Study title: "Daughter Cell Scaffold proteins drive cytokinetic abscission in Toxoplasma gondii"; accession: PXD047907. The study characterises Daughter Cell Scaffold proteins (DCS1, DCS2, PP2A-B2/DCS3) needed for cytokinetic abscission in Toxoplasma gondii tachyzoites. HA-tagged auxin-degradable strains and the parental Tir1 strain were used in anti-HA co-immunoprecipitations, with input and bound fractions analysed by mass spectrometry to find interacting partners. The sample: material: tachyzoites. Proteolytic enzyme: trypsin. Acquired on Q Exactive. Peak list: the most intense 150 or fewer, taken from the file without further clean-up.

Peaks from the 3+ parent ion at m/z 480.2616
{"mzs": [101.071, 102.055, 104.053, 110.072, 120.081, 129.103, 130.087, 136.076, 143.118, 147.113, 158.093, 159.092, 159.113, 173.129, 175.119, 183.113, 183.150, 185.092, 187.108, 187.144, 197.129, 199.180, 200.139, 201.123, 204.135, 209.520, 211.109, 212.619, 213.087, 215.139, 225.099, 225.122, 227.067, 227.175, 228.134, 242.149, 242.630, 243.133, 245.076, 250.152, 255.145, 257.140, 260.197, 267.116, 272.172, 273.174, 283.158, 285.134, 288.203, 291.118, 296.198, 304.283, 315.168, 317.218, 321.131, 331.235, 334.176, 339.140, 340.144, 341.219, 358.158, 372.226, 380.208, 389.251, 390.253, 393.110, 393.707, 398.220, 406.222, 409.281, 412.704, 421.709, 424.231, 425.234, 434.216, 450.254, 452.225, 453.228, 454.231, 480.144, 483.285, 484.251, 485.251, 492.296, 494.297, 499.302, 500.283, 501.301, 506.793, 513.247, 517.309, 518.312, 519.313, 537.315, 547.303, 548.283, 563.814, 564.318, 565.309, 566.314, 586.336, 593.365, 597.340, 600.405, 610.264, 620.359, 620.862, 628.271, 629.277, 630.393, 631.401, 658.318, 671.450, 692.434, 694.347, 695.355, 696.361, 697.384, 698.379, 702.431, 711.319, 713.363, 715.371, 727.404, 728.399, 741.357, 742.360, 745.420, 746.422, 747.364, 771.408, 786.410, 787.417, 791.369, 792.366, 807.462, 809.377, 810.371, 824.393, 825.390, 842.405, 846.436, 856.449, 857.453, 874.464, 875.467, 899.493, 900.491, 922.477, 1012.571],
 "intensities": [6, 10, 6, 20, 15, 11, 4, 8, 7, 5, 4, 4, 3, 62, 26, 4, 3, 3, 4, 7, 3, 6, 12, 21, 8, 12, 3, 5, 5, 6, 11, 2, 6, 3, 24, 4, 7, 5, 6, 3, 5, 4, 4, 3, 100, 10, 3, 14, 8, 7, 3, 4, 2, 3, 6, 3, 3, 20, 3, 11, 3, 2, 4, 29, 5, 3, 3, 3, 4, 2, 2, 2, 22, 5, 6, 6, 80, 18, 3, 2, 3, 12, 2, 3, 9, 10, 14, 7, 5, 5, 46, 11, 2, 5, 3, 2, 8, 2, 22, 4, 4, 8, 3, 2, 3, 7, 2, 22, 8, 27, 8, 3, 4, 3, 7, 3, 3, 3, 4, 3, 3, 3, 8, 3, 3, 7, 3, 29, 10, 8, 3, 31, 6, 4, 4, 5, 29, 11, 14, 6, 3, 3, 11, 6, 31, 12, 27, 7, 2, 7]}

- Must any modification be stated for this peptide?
  No, nothing to report.

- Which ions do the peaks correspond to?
  175.119: y1 +R
288.203: y2 +L
389.251: y3 +T
517.309: y4 +Q
630.393: y5 +L
745.420: y6 +D
874.464: y7 +E
225.099: b2 +HS
339.140: b3 +N
452.225: b4 +I
565.309: b5 +L
283.158: b5^2
694.347: b6 +E
809.377: b7 +D
158.093: y1-NH3
372.226: y3-NH3
499.302: y4-H2O
500.283: y4-NH3
250.152: y4-H2O^2
727.404: y6-H2O
728.399: y6-NH3
856.449: y7-H2O
321.131: b3-H2O
434.216: b4-H2O
547.303: b5-H2O
548.283: b5-NH3
791.369: b7-H2O
424.231: a4
537.315: a5
315.168: int(SNI)
341.219: int(NIL)
101.071: immonium Q
102.055: immonium E
110.072: immonium H
340.144: b3 13C
390.253: y3 13C
425.234: a4 13C
453.228: b4 13C
454.231: b4 13C2
518.312: y4 13C
519.313: y4 13C2
566.314: b5 13C
631.401: y5 13C
695.355: b6 13C
696.361: b6 13C2
746.422: y6 13C
792.366: b7-H2O 13C
857.453: y7-H2O 13C
875.467: y7 13C

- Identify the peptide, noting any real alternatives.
  HSNILEDLQTLR 0.99
Likely also present: HFIDDITIPDPR [z=3] - y2 272.172, b2 285.134, b3 398.220, y4 484.251, b4 513.247, y5 597.340, b5 628.271, y6 698.379, b6 741.357, b7 842.405